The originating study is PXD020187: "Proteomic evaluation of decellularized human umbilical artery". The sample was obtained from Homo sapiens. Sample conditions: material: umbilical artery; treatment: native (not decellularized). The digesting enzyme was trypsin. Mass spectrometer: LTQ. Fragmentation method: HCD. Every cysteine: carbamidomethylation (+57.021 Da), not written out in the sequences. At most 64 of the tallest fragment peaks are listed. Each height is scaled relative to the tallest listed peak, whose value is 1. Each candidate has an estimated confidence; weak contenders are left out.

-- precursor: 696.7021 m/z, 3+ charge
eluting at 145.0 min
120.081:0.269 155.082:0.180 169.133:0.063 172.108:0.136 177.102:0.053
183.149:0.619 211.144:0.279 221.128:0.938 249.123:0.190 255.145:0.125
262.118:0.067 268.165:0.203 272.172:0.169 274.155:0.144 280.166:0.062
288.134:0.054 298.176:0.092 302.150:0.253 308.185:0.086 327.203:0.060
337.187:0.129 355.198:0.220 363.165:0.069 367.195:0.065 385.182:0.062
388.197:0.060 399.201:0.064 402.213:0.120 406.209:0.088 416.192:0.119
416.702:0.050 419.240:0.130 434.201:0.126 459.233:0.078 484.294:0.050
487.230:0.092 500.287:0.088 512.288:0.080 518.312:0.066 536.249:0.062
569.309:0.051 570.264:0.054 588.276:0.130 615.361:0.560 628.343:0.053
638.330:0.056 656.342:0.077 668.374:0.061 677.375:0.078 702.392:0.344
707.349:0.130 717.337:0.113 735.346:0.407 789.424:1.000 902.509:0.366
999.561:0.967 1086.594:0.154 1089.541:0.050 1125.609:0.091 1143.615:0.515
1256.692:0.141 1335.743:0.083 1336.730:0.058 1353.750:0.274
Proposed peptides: {"TFGGAPGFPLGSPLSSPVFPR": "very high, 99%"}
Molecular formula: C99H146N24O26 | Intensity explained: 89% | Cleavages seen: 16 of 20 | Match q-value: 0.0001 | Protein match: Desmin (DES, P17661) | Protein's organism: Homo sapiens | Neutral mass: 2087.084 Da
Fragment assignments: [(789.424, "y7"), (999.561, "y9"), (221.128, "a2"), (183.149, "int. PL-CO"), (615.361, "y5"), (1143.615, "y11"), (735.346, "b8"), (902.509, "y8"), (702.392, "y6"), (211.144, "int. PL"), (1353.750, "y13"), (120.081, "imm. F"), (302.150, "int. PGF"), (355.198, "int. PLGS"), (268.165, "int. PLG"), (249.123, "b2"), (155.082, "int. PG"), (272.172, "y2"), (1086.594, "y10"), (1256.692, "y12"), (588.276, "b7"), (707.349, "a8"), (419.240, "y3"), (434.201, "b5"), (255.145, "y2-NH3"), (402.213, "y3-NH3"), (416.192, "b5-H2O"), (717.337, "b8-H2O"), (298.176, "int. SPL"), (1125.609, "y11-H2O"), (500.287, "y9²⁺"), (406.209, "a5"), (308.185, "y5²⁺"), (1335.743, "y13-H2O"), (512.288, "int. PGFPL"), (677.375, "y13²⁺"), (363.165, "b4"), (262.118, "int. FGG"), (518.312, "y4"), (399.201, "int. PGFP"), (280.166, "int. SPL-H2O"), (668.374, "y13-H2O²⁺"), (1336.730, "y13-NH3"), (288.134, "b3-H2O"), (570.264, "b7-H2O"), (569.309, "int. PGFPLG"), (1089.541, "b12")]